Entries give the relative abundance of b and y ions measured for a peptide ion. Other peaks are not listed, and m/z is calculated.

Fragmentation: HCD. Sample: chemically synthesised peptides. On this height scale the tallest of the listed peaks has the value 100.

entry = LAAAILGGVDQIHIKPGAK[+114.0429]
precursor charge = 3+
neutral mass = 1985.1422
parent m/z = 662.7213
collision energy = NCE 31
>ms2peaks
185.128 [29%] = b2
256.166 [37%] = b3
261.156 [8%] = y1
327.203 [38%] = b4
332.193 [2%] = y2
389.214 [2%] = y3
432.756 [2%] = y7^2
440.287 [19%] = b5
486.267 [36%] = y4
553.371 [3%] = b6
610.841 [8%] = y10^2
614.362 [21%] = y5
660.375 [6%] = y11^2
688.886 [19%] = y12^2
717.397 [100%] = y13^2
727.446 [8%] = y6
773.939 [93%] = y14^2
830.481 [34%] = y15^2
864.505 [20%] = y7
865.999 [17%] = y16^2
901.518 [21%] = y17^2
937.036 [6%] = y18^2
977.589 [4%] = y8
1105.648 [2%] = y9
1220.675 [4%] = y10
1433.786 [3%] = y13
$$$$

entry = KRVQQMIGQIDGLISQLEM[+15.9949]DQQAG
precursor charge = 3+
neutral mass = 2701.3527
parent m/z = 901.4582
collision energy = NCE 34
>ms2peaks
147.076 [30%] = y2
275.135 [19%] = y3
285.203 [10%] = b2
386.218 [27%] = b6^2
442.760 [26%] = b7^2
512.330 [22%] = b4
535.300 [71%] = b9^2
591.842 [26%] = b10^2
640.389 [28%] = b5
649.356 [35%] = b11^2
677.867 [45%] = b12^2
734.409 [100%] = b13^2
771.429 [48%] = b6
790.951 [52%] = b14^2
834.467 [22%] = b15^2
884.513 [68%] = b7
898.496 [44%] = b16^2
941.535 [24%] = b8
955.038 [33%] = b17^2
1019.559 [29%] = b18^2
1069.594 [34%] = b9
1150.590 [20%] = b20^2
1182.678 [16%] = b10
1297.704 [20%] = b11
1467.810 [10%] = b13
$$$$

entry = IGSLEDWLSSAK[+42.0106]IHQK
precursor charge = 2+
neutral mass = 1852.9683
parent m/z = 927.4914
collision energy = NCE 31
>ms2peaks
258.145 [28%] = b3
275.171 [10%] = y2
412.230 [50%] = y3
525.314 [10%] = y4
615.298 [11%] = b6
695.420 [16%] = y5
766.457 [15%] = y6
801.378 [12%] = b7
940.521 [100%] = y8
1053.605 [57%] = y9
1239.684 [48%] = y10
1354.711 [34%] = y11
$$$$

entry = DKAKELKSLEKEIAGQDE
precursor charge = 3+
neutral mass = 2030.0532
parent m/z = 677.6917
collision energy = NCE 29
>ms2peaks
148.060 [57%] = y1
244.129 [18%] = b2
263.087 [100%] = y2
315.166 [13%] = b3
391.146 [6%] = y3
407.245 [20%] = b7^2
443.261 [8%] = b4
448.167 [9%] = y4
450.761 [11%] = b8^2
507.303 [10%] = b9^2
519.205 [11%] = y5
571.824 [8%] = b10^2
572.304 [14%] = b5
632.289 [2%] = y6
635.872 [9%] = b11^2
673.844 [3%] = y12^2
685.388 [18%] = b6
700.393 [28%] = b12^2
730.386 [5%] = y13^2
756.935 [32%] = b13^2
792.454 [56%] = b14^2
813.483 [10%] = b7
820.965 [30%] = b15^2
858.954 [8%] = y15^2
884.994 [58%] = b16^2
889.426 [6%] = y8
894.473 [17%] = y16^2
900.515 [4%] = b8
942.507 [29%] = b17^2
1013.599 [3%] = b9
1018.469 [5%] = y9
1131.553 [4%] = y10
1142.642 [4%] = b10
1218.585 [4%] = y11
1270.737 [2%] = b11
$$$$

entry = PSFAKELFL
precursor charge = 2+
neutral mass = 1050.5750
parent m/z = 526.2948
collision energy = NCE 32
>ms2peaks
132.102 [64%] = y1
185.092 [100%] = b2
279.170 [96%] = y2
332.160 [30%] = b3
387.213 [18%] = b7^2
403.198 [50%] = b4
531.293 [20%] = b5
649.392 [32%] = y5
660.335 [20%] = b6
720.429 [46%] = y6
773.419 [70%] = b7
867.497 [58%] = y7
920.488 [48%] = b8
954.529 [74%] = y8
$$$$

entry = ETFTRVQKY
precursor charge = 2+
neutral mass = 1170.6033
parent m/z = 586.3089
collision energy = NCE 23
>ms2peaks
182.081 [22%] = y1
231.098 [22%] = b2
310.176 [56%] = y2
438.235 [11%] = y3
471.264 [28%] = y7^2
495.772 [56%] = b8^2
521.788 [44%] = y8^2
537.303 [6%] = y4
635.315 [11%] = b5
693.404 [11%] = y5
734.383 [22%] = b6
794.452 [22%] = y6
862.442 [100%] = b7
941.520 [44%] = y7
990.537 [17%] = b8
$$$$

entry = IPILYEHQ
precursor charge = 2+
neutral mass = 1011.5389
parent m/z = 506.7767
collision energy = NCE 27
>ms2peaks
147.076 [7%] = y1
211.144 [28%] = b2
284.135 [10%] = y2
324.228 [12%] = b3
401.708 [2%] = y6^2
413.178 [4%] = y3
437.312 [3%] = b4
450.235 [100%] = y7^2
576.241 [20%] = y4
689.325 [52%] = y5
802.409 [29%] = y6
866.477 [2%] = b7
899.462 [29%] = y7
$$$$

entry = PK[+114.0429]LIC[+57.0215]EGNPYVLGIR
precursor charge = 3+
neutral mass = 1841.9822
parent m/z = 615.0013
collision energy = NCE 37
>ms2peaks
175.119 [20%] = y1
288.203 [3%] = y2
340.198 [16%] = b2
345.224 [21%] = y3
409.250 [14%] = y7^2
453.282 [23%] = b3
458.309 [40%] = y4
557.377 [67%] = y5
562.282 [2%] = b9^2
566.366 [36%] = b4
720.440 [49%] = y6
726.397 [14%] = b5
778.401 [3%] = b13^2
817.493 [100%] = y7
855.439 [7%] = b6
912.461 [10%] = b7
931.536 [5%] = y8
988.557 [6%] = y9
1026.504 [17%] = b8
$$$$

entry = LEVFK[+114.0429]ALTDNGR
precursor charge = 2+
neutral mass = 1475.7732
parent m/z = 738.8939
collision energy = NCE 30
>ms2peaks
175.119 [3%] = y1
232.140 [5%] = y2
243.134 [57%] = b2
342.202 [25%] = b3
346.183 [19%] = y3
489.271 [14%] = b4
494.762 [17%] = y8^2
562.258 [40%] = y5
568.296 [39%] = y9^2
617.831 [26%] = y10^2
675.342 [44%] = y6
731.409 [12%] = b5
746.379 [100%] = y7
802.446 [8%] = b6
915.530 [6%] = b7
988.517 [45%] = y8
1131.604 [1%] = b9
1135.585 [38%] = y9
1234.654 [16%] = y10
1363.696 [2%] = y11
$$$$

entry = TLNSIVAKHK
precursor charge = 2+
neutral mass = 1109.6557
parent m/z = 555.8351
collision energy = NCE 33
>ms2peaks
147.113 [47%] = y1
215.139 [52%] = b2
284.172 [35%] = y2
329.182 [19%] = b3
391.748 [6%] = y7^2
412.267 [12%] = y3
416.214 [13%] = b4
448.769 [20%] = y8^2
482.782 [6%] = b9^2
483.304 [23%] = y4
505.311 [9%] = y9^2
582.372 [60%] = y5
695.456 [24%] = y6
896.531 [100%] = y8
$$$$

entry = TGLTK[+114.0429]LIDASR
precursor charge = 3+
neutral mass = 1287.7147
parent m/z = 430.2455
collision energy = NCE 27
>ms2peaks
159.076 [9%] = b2
175.119 [4%] = y1
224.611 [1%] = y4^2
262.151 [5%] = y2
272.160 [7%] = b3
281.153 [3%] = y5^2
308.177 [1%] = b5^2
333.188 [28%] = y3
364.719 [2%] = b6^2
373.208 [4%] = b4
448.215 [100%] = y4
458.764 [6%] = y7^2
509.288 [11%] = y8^2
514.293 [2%] = b9^2
561.299 [37%] = y5
565.830 [4%] = y9^2
594.341 [2%] = y10^2
615.346 [7%] = b5
674.383 [14%] = y6
728.430 [20%] = b6
916.521 [1%] = y7
$$$$

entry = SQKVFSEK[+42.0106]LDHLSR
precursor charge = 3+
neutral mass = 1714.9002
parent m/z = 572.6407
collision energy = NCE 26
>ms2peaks
175.119 [2%] = y1
216.098 [31%] = b2
256.651 [7%] = y4^2
262.151 [6%] = y2
314.164 [3%] = y5^2
344.193 [6%] = b3
370.706 [2%] = y6^2
375.235 [7%] = y3
443.261 [16%] = b4
455.759 [8%] = y7^2
488.759 [3%] = b8^2
512.294 [11%] = y4
520.280 [6%] = y8^2
563.796 [27%] = y9^2
590.330 [4%] = b5
627.321 [16%] = y5
637.330 [84%] = y10^2
671.344 [2%] = b11^2
686.865 [82%] = y11^2
727.886 [2%] = b12^2
740.405 [13%] = y6
750.912 [100%] = y12^2
806.404 [2%] = b7
910.510 [4%] = y7
976.510 [2%] = b8
1039.553 [2%] = y8
1126.585 [6%] = y9
1204.621 [2%] = b10
1273.654 [3%] = y10
$$$$